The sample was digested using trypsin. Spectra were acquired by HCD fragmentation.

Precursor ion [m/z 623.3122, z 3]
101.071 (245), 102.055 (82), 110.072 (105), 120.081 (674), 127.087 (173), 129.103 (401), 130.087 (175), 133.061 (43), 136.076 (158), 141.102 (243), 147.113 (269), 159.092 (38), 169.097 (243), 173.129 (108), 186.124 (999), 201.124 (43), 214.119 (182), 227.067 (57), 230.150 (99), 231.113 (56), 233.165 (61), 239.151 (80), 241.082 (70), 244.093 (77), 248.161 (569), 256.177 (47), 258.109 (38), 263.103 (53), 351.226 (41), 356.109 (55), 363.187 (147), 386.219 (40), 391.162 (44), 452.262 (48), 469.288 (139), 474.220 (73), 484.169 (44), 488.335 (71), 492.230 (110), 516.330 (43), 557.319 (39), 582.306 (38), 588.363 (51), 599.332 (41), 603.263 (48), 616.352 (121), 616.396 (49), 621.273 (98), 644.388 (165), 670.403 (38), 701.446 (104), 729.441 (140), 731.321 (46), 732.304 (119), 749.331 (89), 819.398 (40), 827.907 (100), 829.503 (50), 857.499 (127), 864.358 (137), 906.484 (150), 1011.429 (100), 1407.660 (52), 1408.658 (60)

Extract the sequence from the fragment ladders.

The precursor's neutral mass is 1866.915 Da, given m/z 623.3122 and charge 3+.

Beginning at water plus a proton (19.018), read the y ions from the C-terminus:
y1 147.113: +128.095 = K
y2 248.161: +101.048 = T
y3 363.187: +115.026 = D
y4 492.230: +129.043 = E
y5 621.273: +129.043 = E
y6 749.331: +128.058 = Q
y7 864.358: +115.027 = D
y8 1011.429: +147.071 = F
From the last y ion up to MH+: 856.49 = a stretch of undetermined residues

b ladder as read from the N-terminus, with a proton (1.007) as the base:
b2 214.119: +213.112 = tentatively G + R, or N + V, order unknown
b4 469.288: +255.169 = tentatively R + V, order unknown
b5 616.352: +147.064 = F
b6 729.441: +113.089 = L/I
b7 857.499: +128.058 = Q

From these steps alone: [213.112 Da][255.169 Da]FLQFDQEEDTK. L = Leu or Ile.

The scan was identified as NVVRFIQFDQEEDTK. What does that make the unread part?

NV accounts for the 213.112 gap (calc. 213.111).
VR accounts for the 255.169 gap (calc. 255.170).
Its calculated mass is 1866.911 Da, and the precursor gives 1866.915.

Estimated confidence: 0.99
Explained peaks: 101.071 = imm(Q); 102.055 = imm(E); 120.081 = imm(F); 129.103 = y1-H2O; 130.087 = y1-NH3; 147.113 = y1; 186.124 = a2; 214.119 = b2; 230.150 = y2-H2O; 244.093 = internal DQ; 248.161 = y2; 256.177 = internal VR; 258.109 = internal QE; 263.103 = internal FD; 363.187 = y3; 391.162 = internal QFD; 452.262 = b4-NH3; 469.288 = b4; 474.220 = y4-H2O; 492.230 = y4; 516.330 = internal VRFI; 588.363 = a5; 599.332 = b5-NH3; 603.263 = y5-H2O; 616.352 = b5; 621.273 = y5; 701.446 = a6; 729.441 = b6; 731.321 = y6-H2O; 732.304 = y6-NH3; 749.331 = y6; 819.398 = y13-NH3++; 827.907 = y13++; 829.503 = a7; 857.499 = b7; 864.358 = y7; 1011.429 = y8